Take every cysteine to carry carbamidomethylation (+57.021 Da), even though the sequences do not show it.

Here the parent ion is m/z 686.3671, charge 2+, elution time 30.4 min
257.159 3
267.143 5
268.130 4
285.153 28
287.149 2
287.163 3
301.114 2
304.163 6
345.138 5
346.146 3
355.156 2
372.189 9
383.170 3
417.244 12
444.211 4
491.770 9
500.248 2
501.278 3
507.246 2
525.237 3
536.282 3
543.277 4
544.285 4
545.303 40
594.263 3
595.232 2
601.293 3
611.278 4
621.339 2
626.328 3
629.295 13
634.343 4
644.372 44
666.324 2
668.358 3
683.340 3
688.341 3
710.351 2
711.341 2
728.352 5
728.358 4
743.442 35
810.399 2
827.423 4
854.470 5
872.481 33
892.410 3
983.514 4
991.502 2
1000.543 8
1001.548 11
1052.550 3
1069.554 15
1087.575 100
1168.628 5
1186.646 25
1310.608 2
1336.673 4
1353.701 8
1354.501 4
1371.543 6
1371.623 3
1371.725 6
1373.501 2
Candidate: NAVSQEVVQIER (prob. 99%)
Modified residues: none
Theoretical neutral mass: 1370.7154 Da
Share of listed intensity explained: 81%
Cleavages seen: 9 of 11
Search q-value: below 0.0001
Source protein: Nitropropane dioxygenase/trans-enoyl-CoA reductase family (CCNA_03085, A0A0H3CC85)
Position in protein: 243-254
Peak identities:
257.159: a3
267.143: b3-H2O
268.130: b3-NH3
285.153: b3
304.163: y2
345.138: internal SQE
355.156: b4-NH3
372.189: b4
417.244: y3
444.211: internal VSQE
491.770: y8-H2O++
500.248: b5
544.285: y9++
545.303: y4
601.293: a6
611.278: b6-H2O
629.295: b6
644.372: y5
710.351: b7-H2O
711.341: b7-NH3
728.358: b7
743.442: y6
810.399: b8-NH3
827.423: b8
854.470: y7-H2O
872.481: y7
983.514: y8-NH3
1000.543: y8
1069.554: y9-H2O
1087.575: y9
1168.628: y10-H2O
1186.646: y10
1371.725: p

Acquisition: Biological source: Caulobacter vibrioides NA1000. Conditions of this sample: strain: NA1000; material: whole cells. Protein cleavage by trypsin. The experiment used timsTOF Pro as its mass spectrometer.